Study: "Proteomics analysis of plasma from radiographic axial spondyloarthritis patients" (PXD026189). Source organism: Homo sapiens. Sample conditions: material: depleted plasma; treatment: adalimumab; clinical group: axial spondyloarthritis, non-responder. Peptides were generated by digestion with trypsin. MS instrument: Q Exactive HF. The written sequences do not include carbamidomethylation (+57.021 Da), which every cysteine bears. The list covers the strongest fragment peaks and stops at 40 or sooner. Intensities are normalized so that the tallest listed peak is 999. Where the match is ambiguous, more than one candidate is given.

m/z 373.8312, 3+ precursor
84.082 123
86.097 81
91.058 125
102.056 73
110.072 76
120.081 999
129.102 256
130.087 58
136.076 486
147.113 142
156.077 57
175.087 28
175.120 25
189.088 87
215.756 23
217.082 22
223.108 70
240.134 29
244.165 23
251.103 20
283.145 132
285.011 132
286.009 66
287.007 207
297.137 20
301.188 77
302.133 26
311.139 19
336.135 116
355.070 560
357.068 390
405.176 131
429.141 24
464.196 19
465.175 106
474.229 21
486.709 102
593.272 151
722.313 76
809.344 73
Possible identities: {"FYSEKECR[+0.9840]": "very low"}
Measured neutral mass: 1118.472 Da
Peak labels: Imm-F = 120.081, Imm-Y = 136.076, y4 = 593.272, a2 = 283.145, y6^2 = 405.176, Imm-K-NH3 = 84.082, y2 = 336.135, y3 = 465.175, y7^2 = 486.709, internal SE-CO = 189.088, y5 = 722.313, Imm-E = 102.056, y6 = 809.344, internal YS-CO = 223.108, internal SE = 217.082, y4^2 = 297.137, internal YS = 251.103, b2 = 311.139